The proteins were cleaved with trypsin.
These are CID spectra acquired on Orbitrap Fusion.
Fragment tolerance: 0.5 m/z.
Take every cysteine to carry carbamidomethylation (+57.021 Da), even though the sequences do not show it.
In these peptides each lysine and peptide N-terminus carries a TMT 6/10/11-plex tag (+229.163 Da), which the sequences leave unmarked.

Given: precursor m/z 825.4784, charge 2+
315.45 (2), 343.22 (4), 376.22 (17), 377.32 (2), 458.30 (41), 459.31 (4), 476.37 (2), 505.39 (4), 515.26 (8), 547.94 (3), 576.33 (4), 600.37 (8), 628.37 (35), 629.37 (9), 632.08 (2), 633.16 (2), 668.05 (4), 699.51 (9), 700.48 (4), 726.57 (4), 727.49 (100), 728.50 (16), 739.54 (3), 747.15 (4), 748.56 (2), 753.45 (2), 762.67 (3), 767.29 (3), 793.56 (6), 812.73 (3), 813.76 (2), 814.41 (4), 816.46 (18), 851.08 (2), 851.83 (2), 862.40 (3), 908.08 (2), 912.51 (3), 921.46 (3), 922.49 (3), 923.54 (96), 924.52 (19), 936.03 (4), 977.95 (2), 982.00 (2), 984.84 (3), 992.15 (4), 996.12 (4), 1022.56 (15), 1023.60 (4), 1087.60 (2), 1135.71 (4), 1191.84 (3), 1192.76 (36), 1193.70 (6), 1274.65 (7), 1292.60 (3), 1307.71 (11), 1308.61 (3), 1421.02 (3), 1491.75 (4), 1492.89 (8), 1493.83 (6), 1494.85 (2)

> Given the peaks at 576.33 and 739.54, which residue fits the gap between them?
Gap of 163.21 observed, consistent with residue mass 163.06 for tyrosine (Y).

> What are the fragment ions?
343.22 is b1 | 376.22 is y1 | 377.32 is y1 M+1 | 458.30 is b2 | 459.31 is b2 M+1 | 505.39 is y2 | 515.26 is b3 | 576.33 is y3 | 600.37 is a4 | 628.37 is b4 | 629.37 is b4 M+1 | 699.51 is a5 | 727.49 is b5 | 728.50 is b5 M+1 | 739.54 is y4 | 816.46 is precursor-18(2+) | 923.54 is y6 | 924.52 is y6 M+1 | 1022.56 is y7 | 1023.60 is y7 M+1 | 1135.71 is y8 | 1192.76 is y9 | 1193.70 is y9 M+1 | 1274.65 is b10 | 1307.71 is y10 | 1308.61 is y10 M+1

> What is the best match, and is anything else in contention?
LDGLVPSYAEK
Estimated confidence: 0.99

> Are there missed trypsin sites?
It has none.

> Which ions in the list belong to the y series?
y1, y2, y3, y4, y6, y7, y8, y9 and y10.

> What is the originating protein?
Anthrax toxin receptor 2 (ANTXR2, P58335), residues 151 to 161.

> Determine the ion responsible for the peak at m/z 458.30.
m/z 458.30: b2, the first 2 residues (LD), charge 1+.